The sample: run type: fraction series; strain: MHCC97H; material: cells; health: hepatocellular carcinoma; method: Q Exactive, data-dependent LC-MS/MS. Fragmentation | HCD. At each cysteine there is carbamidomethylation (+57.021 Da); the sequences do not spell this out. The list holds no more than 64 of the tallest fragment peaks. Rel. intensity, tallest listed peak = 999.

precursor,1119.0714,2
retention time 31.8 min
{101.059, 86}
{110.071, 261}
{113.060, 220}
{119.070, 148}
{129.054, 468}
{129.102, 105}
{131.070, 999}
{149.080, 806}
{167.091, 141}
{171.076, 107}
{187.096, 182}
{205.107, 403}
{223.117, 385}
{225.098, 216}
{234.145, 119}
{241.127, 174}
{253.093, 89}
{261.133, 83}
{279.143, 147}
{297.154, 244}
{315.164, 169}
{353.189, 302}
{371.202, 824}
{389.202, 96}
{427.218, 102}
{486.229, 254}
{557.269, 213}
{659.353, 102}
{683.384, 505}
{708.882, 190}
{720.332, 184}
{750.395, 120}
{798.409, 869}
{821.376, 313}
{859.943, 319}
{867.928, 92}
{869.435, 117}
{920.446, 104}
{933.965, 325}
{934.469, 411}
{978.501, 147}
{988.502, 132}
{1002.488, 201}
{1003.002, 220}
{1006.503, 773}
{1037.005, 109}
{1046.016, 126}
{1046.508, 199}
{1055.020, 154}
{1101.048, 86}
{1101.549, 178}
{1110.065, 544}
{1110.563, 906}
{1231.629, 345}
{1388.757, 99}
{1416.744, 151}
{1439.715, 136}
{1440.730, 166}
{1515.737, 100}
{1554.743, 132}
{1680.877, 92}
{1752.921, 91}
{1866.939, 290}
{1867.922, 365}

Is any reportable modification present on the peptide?
None.

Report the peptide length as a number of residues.
A total of 20 residues.

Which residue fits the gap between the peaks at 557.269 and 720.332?
The spacing of 163.063 matches tyrosine (Y), whose residue mass is 163.063.

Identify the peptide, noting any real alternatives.
RGLLQDDAHPTLVTYADHSK
Chance of being right: 99%

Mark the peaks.
ion	m/z
y2	234.15
y3	371.20
y4	486.23
y5	557.27
y6	720.33
y7	821.38
y8	920.45
y11	1231.63
y13	1439.72
y14	1554.74
b6	683.38
b7	798.41
b8	869.44
b9	1006.50
b12++	659.35
b13	1416.74
b13++	708.88
b15	1680.88
b17	1866.94
b17++	933.97
b18++	1002.49
b19++	1046.02
y1-H2O	129.10
y3-H2O	353.19
b9-H2O	988.50
b14-H2O++	750.40
b16-NH3++	867.93
b19-H2O++	1037.01
a13	1388.76
parent-H2O++	1110.07
parent-NH3++	1110.56
int. HS	225.10
int. DH	253.09
immonium H	110.07
b17++ 13C	934.47
y13 13C	1440.73

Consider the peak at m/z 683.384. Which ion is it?
That's b6 at m/z 683.384, in other words the first 6 residues (RGLLQD), charge 1+.

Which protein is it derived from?
N(6)-adenosine-methyltransferase catalytic subunit METTL3 (METTL3, Q86U44), residues 133 to 152.

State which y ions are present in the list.
y2, y3, y4, y5, y6, y7, y8, y11, y13 and y14.